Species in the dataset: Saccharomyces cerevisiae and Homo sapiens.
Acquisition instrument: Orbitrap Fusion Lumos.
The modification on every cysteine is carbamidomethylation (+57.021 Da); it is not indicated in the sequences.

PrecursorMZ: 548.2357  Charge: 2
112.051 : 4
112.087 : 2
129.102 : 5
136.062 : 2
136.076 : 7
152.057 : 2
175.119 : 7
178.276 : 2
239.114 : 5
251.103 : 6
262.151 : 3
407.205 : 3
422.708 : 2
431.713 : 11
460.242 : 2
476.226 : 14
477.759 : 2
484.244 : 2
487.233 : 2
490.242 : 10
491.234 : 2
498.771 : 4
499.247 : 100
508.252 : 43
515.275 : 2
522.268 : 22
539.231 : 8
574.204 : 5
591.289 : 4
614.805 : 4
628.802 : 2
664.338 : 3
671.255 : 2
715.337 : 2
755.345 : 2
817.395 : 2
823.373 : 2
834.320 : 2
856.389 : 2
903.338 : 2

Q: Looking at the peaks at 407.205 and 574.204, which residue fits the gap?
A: Gap 166.999: serine (S) with phosphorylation, residue mass 166.998.

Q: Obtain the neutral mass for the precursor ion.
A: 1094.457 Da, found by subtracting 1.00728 from the m/z and multiplying the difference by 2.

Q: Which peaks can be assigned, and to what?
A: 499.247 is precursor-H3PO4^2+; 522.268 is y(4); 476.226 is b(4)-H3PO4; 539.231 is precursor-H2O^2+; 136.076 is imm Y; 175.119 is y(1); 251.103 is b(2); 574.204 is b(4); 591.289 is y(5)-H3PO4; 262.151 is y(2); 407.205 is b(3); 112.087 is imm R-NH3; 671.255 is b(5); 834.320 is b(6); 903.338 is b(7)-H2O; 823.373 is b(7)-H3PO4

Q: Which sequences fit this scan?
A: YSRS[Phospho]PYSR
Estimated probability: 0.99